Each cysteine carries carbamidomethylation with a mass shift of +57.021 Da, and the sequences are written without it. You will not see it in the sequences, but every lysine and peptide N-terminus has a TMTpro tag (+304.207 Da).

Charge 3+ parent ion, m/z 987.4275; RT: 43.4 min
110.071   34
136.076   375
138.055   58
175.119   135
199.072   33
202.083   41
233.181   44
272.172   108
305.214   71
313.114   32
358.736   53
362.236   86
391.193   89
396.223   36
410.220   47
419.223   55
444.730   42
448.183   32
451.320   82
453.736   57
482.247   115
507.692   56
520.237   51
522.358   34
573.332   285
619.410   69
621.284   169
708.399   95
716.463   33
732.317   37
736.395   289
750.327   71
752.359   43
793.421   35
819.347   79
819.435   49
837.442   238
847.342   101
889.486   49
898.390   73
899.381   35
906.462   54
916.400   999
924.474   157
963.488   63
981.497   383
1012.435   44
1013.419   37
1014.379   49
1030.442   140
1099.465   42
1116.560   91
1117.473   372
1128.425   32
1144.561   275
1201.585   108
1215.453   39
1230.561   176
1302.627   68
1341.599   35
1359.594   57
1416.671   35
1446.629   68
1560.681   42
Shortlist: {"GPNYTSGYGTNSELSNPS[Phospho]ETESER": "99%"}
Mods: phosphorylation on S18
Formula: C113[13C]7H184N31[15N]2O52P
Mass error: -2.5 ppm
Cleavages seen: 18 of 23
Protein's organism: Homo sapiens
Matched peaks: imm Y 136.076 | y1 175.119 | internal-NS 202.083 | tag ion 305.214 | b1 362.236 | y3 391.193 | y8^2 507.692 | y4 520.237 | b3 573.332 | y5 621.284 | a4 708.399 | y6-H2O 732.317 | b4 736.395 | y6 750.327 | y7-H3PO4 819.347 | b5-H2O 819.435 | b5 837.442 | b6-H2O 906.462 | y8-H3PO4 916.400 | b6 924.474 | b7-H2O 963.488 | b7 981.497 | y8 1014.379 | y9-H3PO4 1030.442 | a8 1116.560 | y10-H3PO4 1117.473 | y9 1128.425 | b8 1144.561 | b9 1201.585 | y10 1215.453 | y11-H3PO4 1230.561 | b10 1302.627 | y12-H3PO4 1359.594 | b11 1416.671 | y13-H3PO4 1446.629 | y14-H3PO4 1560.681

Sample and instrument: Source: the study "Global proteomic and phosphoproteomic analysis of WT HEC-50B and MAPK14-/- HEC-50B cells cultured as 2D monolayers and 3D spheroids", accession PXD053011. Sample organism: Homo sapiens. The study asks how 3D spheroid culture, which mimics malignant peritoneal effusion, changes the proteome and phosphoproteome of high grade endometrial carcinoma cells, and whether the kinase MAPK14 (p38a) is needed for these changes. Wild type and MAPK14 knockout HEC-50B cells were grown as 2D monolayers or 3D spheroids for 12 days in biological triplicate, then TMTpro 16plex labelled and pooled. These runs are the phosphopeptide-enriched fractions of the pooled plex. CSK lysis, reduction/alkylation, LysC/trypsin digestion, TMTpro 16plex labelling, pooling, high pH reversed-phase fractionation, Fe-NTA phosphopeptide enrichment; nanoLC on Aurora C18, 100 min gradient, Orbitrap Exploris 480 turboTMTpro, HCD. The protease here was trypsin. Setup: Orbitrap Exploris 480, HCD.